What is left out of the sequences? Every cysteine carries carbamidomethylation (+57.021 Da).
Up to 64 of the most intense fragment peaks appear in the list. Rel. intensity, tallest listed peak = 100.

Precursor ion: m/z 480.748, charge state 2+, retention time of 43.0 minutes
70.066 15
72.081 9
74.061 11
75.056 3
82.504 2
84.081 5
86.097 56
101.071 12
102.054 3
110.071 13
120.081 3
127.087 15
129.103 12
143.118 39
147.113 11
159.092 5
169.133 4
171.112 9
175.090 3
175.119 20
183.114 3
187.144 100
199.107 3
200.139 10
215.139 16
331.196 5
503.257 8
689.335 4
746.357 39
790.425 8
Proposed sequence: TLGWNVDR
Estimated confidence: 99%
PTMs: none; Calculated mass: 959.4825 Da; Explained intensity: 71%; Bonds covered: 4 of 7; Order taken from the database: T1-L2, N5-D7
Marked peaks:
70.066 15 ?
72.081 9 imm V
74.061 11 a1
75.056 3 ?
82.504 2 ?
84.081 5 ?
86.097 56 imm L/I
101.071 12 ?
102.054 3 ?
110.071 13 ?
120.081 3 ?
127.087 15 ?
129.103 12 ?
143.118 39 internal LG-CO
147.113 11 ?
159.092 5 imm W
169.133 4 ?
171.112 9 internal LG
175.090 3 ?
175.119 20 y1
183.114 3 ?
187.144 100 a2
199.107 3 ?
200.139 10 ?
215.139 16 b2
331.196 5 ?
503.257 8 y4
689.335 4 y5
746.357 39 y6
790.425 8 ?

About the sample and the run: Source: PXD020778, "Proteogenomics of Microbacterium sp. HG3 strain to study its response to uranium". The sample analysed here came from Microbacterium sp. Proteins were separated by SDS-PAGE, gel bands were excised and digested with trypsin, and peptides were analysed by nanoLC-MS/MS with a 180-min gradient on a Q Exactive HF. The sample: strain: HG3. enzyme=trypsin. Tandem mass spectra were obtained on Q Exactive HF.